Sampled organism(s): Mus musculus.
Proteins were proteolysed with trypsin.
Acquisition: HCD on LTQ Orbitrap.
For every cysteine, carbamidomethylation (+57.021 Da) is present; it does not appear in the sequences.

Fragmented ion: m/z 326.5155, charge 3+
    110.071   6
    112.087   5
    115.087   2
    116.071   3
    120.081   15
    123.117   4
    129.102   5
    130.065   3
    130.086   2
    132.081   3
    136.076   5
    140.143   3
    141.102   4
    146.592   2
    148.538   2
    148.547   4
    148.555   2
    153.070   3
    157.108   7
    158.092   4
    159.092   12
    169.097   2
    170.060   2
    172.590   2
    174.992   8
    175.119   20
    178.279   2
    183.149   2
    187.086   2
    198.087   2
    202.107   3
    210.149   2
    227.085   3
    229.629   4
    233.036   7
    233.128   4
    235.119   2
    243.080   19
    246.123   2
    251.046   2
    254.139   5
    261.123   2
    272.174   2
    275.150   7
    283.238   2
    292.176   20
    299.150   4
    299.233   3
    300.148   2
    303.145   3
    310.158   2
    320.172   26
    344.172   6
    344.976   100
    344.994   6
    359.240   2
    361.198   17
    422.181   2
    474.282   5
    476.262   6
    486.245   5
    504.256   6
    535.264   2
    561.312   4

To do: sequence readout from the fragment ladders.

The precursor is at m/z 326.5155, its charge is 3+, and its neutral mass is 976.525 Da.

y series (read from the C-terminus; start 19.018, water plus a proton):
y1 175.119: +156.101 = R
y2 361.198: +186.079 = W
y3 474.282: +113.084 = L/I
y4 561.312: +87.030 = S
From the end of the y ladder to the whole peptide (MH+): 416.22 = an open gap

From the N-terminus, the b series, with one proton (1.007) as its origin:
b2 320.172: +319.165 = a gap, perhaps R + Y
b4 504.256: +184.084 = a gap, perhaps P + S
What is left from the last b ion to MH+ less water: 455.27 = an open gap

From b 320.172, y 561.312 and the neutral mass: 97.06 = P

These singly charged ions give only part of the sequence: <319.165>PSLWR. Mass does not tell L from I, so L stands for either.

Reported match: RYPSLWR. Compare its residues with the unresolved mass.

Gap 319.165 -> RY (319.164)
Calculated mass 976.524 Da; observed 976.525 Da.

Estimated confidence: 0.99
Peak labels: 320.172 = b2; 175.119 = y1; 292.176 = a2; 361.198 = y2; 159.092 = imm(W); 157.108 = y1-H2O; 344.172 = y2-NH3; 504.256 = b4; 476.262 = a4; 486.245 = b4-H2O; 112.087 = imm(R-NH3); 474.282 = y3; 136.076 = imm(Y); 158.092 = y1-NH3; 561.312 = y4; 303.145 = b2-NH3; 172.590 = y2-NH3 2+